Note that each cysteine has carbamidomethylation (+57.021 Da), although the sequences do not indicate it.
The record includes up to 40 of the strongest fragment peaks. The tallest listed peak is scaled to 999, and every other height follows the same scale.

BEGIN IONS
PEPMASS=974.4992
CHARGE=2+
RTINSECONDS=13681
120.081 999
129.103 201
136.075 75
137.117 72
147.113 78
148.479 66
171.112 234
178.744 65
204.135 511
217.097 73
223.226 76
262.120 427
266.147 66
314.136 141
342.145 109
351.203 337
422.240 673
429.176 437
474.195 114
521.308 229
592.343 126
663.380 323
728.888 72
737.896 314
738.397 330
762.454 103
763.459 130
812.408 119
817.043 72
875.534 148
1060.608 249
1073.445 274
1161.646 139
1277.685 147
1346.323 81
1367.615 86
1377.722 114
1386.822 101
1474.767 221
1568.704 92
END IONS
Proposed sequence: (-17.03)-QTFNPTDTNALVAAVAFGK
How sure: 99%
Formula: C88H134N22O28; Theoretical neutral mass: 1946.9738 Da; Precursor error: +5.2 ppm; Intensity explained: 79%; Protein match: Mediator of RNA polymerase II transcription subunit 8 (MED8, Q96G25); Protein's organism: Homo sapiens; Measured neutral mass: 1946.984 Da; Order taken from the database: Q1-N4, T6-D7, N9-A10
Identified fragments: 120.081 -> imm. F, 129.103 -> y1-H2O+, 147.113 -> y1+, 171.112 -> VA internal, 204.135 -> y2+, 262.120 -> FN internal, 314.136 -> PTD internal, 342.145 -> b3-H2O+, 351.203 -> y3+, 422.240 -> y4+, 474.195 -> b4+, 521.308 -> y5+, 592.343 -> y6+, 663.380 -> y7+, 728.888 -> y15-H2O++, 737.896 -> y15++, 738.397 -> y15++ isotope, 762.454 -> y8+, 875.534 -> y9+, 1060.608 -> y11+, 1073.445 -> b10+, 1161.646 -> y12+, 1377.722 -> y14+, 1474.767 -> y15+

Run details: Species of origin: Homo sapiens. The sample: material: formalin-fixed paraffin-embedded tumor tissue; clinical group: diffuse large B-cell lymphoma; mixed: patient tumor and super-SILAC cell line standard; extract: tryptic peptides, strong anion exchange fractionation. Enzyme: trypsin. Fragmentation type: HCD.